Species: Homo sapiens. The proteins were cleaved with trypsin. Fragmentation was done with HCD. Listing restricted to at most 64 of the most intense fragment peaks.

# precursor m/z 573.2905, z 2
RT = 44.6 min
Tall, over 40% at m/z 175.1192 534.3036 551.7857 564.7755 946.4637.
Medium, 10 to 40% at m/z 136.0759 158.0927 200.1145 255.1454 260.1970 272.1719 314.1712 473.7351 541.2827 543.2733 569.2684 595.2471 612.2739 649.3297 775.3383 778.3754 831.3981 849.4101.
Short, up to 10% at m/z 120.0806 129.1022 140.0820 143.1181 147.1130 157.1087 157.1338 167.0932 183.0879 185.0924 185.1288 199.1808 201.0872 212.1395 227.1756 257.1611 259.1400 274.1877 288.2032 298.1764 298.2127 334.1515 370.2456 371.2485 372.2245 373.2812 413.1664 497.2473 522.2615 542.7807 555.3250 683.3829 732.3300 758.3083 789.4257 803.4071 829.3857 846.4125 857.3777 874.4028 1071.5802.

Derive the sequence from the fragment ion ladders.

For precursor m/z 573.2905 and charge 2+: neutral mass 1144.566 Da.

y-ion ladder, read starting at the C-terminus, from H2O plus a proton (19.018):
y1 175.1192: +156.1014 = R
y2 272.1719: +97.0527 = P
y4 534.3036: +262.1317 = a mass that would fit V + Y
y5 649.3297: +115.0261 = D
y6 778.3754: +129.0457 = E
y7 849.4101: +71.0347 = A
y8 946.4637: +97.0536 = P
Between the last y ion and the whole peptide (MH+): 199.11 = a mass that would fit A + Q

Take a proton (1.007) as the start and read the b series from the N-terminus:
b? 200.1145: +199.1072 = a mass that would fit A + Q
b? 497.2473: +297.1328 = an unresolved gap
b? 612.2739: +115.0266 = D
b? 775.3383: +163.0644 = Y
b? 874.4028: +99.0645 = V
Going from the last b ion to the whole peptide (MH+ minus water): 253.16 = a mass that would fit P + R

These steps get as far as [gap 199.1072]PAEDYVPR, leaving the gaps open.

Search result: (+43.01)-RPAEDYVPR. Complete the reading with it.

199.1072 Da is (+43.01)-R, whose residues add up to 199.107.
The peptide's calculated mass is 1144.563 Da.

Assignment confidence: near certain
Assignments: y1 at 175.1192, y2 at 272.1719, y4 at 534.3036, y5 at 649.3297, y6 at 778.3754, y7 at 849.4101, y8 at 946.4637, y8++ at 473.7351, b1 at 200.1145, b4 at 497.2473, b5 at 612.2739, b6 at 775.3383, b7 at 874.4028, y1-H2O at 157.1087, y1-NH3 at 158.0927, y2-NH3 at 255.1454, y4-NH3++ at 259.1400, y7-H2O at 831.3981, b5-NH3 at 595.2471, b6-NH3 at 758.3083, b7-NH3 at 857.3777, a7 at 846.4125, parent-NH3++ at 564.7755, internal-AE at 201.0872, internal-PAED at 413.1664, Imm-Y at 136.0759